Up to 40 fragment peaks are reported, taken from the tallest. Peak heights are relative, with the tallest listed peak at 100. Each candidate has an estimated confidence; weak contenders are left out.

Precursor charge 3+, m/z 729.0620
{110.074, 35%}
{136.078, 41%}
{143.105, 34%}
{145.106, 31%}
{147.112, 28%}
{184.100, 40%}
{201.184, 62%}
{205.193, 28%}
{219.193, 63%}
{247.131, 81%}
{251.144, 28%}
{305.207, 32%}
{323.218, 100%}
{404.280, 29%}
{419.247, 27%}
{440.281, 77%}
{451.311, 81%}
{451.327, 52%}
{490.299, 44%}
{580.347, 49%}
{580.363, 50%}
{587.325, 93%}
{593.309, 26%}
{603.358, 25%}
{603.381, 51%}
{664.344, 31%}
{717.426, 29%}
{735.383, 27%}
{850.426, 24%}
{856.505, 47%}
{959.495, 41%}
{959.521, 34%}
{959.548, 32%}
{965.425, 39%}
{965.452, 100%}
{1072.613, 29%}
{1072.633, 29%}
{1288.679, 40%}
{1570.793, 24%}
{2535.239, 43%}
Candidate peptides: {"(itraq8)-NALNNQLQEYLEK(itraq8)": "99%"}
Mods: an iTRAQ 8-plex tag on the N-terminus and an iTRAQ 8-plex tag on K13; Chemical formula: C82[13C]14H157N25[15N]2O30; Theoretical neutral mass: 2184.2000 Da; Precursor mass error: -16.4 ppm; Precursor neutral mass: 2184.164 Da; Residues whose order the peaks leave open: N1-A2, N5-Q6, Q8-E9, Y10-L11
Matched peaks: 136.078: imm. Y, 451.311: y1, 490.299: b2, 580.363: y2, 603.381: b3, 717.426: b4, 856.505: y4, 959.521: b6, 1072.613: b7

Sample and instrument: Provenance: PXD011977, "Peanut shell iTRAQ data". The sample under study is from Arachis hypogaea. Sample details: run type: fraction series; material: shell; extract: high-pH reversed-phase peptide fraction; itraq channels: mixed treatment conditions. The protein sample was treated with trypsin for digestion. The instrument used was TripleTOF 5600.